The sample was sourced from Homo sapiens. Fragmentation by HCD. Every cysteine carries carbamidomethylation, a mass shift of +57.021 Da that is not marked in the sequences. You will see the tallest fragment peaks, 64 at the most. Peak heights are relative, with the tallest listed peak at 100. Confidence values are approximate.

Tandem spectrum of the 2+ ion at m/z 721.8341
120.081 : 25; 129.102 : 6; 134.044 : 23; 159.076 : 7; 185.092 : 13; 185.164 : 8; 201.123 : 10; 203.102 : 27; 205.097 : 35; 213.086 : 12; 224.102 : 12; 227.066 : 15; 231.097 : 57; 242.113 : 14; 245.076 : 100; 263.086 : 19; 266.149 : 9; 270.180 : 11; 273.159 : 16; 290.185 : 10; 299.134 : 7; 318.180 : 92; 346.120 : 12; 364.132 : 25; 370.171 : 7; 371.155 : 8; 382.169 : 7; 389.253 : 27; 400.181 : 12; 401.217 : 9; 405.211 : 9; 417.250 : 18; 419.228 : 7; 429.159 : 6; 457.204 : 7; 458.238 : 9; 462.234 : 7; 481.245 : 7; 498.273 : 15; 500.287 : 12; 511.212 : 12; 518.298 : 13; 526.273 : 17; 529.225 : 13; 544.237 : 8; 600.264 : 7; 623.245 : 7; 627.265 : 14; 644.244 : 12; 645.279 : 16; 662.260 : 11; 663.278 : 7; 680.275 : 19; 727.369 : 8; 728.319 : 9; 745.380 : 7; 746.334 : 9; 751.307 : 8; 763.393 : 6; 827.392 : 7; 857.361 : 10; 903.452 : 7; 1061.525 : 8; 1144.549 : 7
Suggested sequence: FGIVTSSAGTGTTED
ID confidence: 0.99
PTMs: none
Chemical formula: C60H95N15O26
Theoretical neutral mass: 1441.6573 Da
Bonds covered: 10 of 14
Species: Homo sapiens
Observed mass: 1441.654 Da
Residues whose order the peaks leave open: F1-G2, T10-T12
Peak assignments:
- y1, 134.044
- y2, 263.086
- y3, 364.132
- y6, 623.245
- y7, 680.275
- y8, 751.307
- b2, 205.097
- b3, 318.180
- b4, 417.250
- b5, 518.298
- b8, 763.393
- y2-18, 245.076
- y3-18, 346.120
- y7-18, 662.260
- b5-18, 500.287
- b8-18, 745.380
- b10-18, 903.452
- b12-18, 1061.525
- a3, 290.185
- a4, 389.253
- internal-SA, 159.076
- internal-TT-18, 185.092
- internal-VT, 201.123
- internal-TT, 203.102
- internal-TE-18, 213.086
- internal-TE, 231.097
- internal-GIV, 270.180
- immonium F, 120.081